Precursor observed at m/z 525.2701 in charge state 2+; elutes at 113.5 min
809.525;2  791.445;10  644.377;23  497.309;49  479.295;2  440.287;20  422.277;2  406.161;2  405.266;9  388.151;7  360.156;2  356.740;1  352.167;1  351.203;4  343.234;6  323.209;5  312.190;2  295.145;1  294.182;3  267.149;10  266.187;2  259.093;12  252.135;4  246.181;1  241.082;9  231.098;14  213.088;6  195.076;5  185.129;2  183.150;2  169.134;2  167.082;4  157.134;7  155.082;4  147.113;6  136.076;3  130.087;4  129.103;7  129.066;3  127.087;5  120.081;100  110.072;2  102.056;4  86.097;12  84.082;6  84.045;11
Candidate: EEFFGPPVK
Confidence in the match: 99%
Formula: C51H72N10O14; Theoretical neutral mass: 1048.5229 Da; Share of listed intensity explained: 82%; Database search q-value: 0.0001; From protein: Glycine--tRNA ligase beta subunit (glyS, P56454); Protein positions: 70-78; Organism: Helicobacter pylori; Observed mass: 1048.526 Da; Order taken from the database: none
Ion assignments:
809.525;2 [?]  791.445;10 [y7]  644.377;23 [y6]  497.309;49 [y5]  479.295;2 [?]  440.287;20 [y4]  422.277;2 [y4-18]  406.161;2 [b3]  405.266;9 [?]  388.151;7 [b3-18]  360.156;2 [?]  356.740;1 [?]  352.167;1 [int FFG]  351.203;4 [int GPPV]  343.234;6 [y3]  323.209;5 [?]  312.190;2 [?]  295.145;1 [int FF]  294.182;3 [int PPV]  267.149;10 [int FF-28]  266.187;2 [?]  259.093;12 [b2]  252.135;4 [int GPP]  246.181;1 [y2]  241.082;9 [b2-18]  231.098;14 [a2]  213.088;6 [?]  195.076;5 [?]  185.129;2 [?]  183.150;2 [?]  169.134;2 [?]  167.082;4 [?]  157.134;7 [?]  155.082;4 [int GP]  147.113;6 [y1]  136.076;3 [?]  130.087;4 [y1-17]  129.103;7 [y1-18]  129.066;3 [?]  127.087;5 [int GP-28]  120.081;100 [imm F]  110.072;2 [?]  102.056;4 [a1]  86.097;12 [?]  84.082;6 [imm K-17]  84.045;11 [imm E-18]

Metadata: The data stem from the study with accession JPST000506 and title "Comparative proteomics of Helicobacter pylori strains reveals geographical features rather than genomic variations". Conditions of this sample: organism: Helicobacter pylori. Cleavage enzyme: trypsin.